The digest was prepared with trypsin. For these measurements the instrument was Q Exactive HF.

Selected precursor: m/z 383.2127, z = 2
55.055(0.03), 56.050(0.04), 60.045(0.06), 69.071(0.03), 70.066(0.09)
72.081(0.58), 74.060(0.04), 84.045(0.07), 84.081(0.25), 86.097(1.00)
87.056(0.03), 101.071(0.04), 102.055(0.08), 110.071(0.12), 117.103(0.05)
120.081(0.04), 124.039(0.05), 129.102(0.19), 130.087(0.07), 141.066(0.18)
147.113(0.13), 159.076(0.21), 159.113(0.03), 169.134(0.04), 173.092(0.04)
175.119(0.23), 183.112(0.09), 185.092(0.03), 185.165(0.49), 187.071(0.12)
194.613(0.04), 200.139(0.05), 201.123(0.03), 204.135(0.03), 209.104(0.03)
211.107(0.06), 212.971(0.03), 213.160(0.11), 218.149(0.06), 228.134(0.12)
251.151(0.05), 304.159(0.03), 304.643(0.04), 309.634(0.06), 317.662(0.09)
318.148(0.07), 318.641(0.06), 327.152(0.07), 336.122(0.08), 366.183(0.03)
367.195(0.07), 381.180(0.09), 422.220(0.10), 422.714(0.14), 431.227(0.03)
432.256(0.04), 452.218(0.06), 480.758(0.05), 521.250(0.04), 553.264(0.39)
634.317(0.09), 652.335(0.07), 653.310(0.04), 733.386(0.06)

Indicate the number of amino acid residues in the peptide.
7 residues in total.

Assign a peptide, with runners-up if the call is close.
IVTAM[Dioxidation]AK, probability 90%

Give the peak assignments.
imm V at 72.081 | imm T at 74.060 | imm K-NH3 at 84.081 | imm L/I at 86.097 | y1-H2O at 129.102 | y1-NH3 at 130.087 | y1 at 147.113 | internal TA at 173.092 | a2 at 185.165 | y2-H2O at 200.139 | y2-NH3 at 201.123 | b2 at 213.160 | y2 at 218.149 | y6-H2O^2 at 317.662 | internal TAM[Dioxidation] at 336.122 | y3 at 381.180 | y4 at 452.218 | y5 at 553.264 | y6-H2O at 634.317 | y6 at 652.335

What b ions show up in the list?
b2.

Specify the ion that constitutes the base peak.
At m/z 86.097 the ion is imm L/I, which denotes the immonium ion of leucine or isoleucine.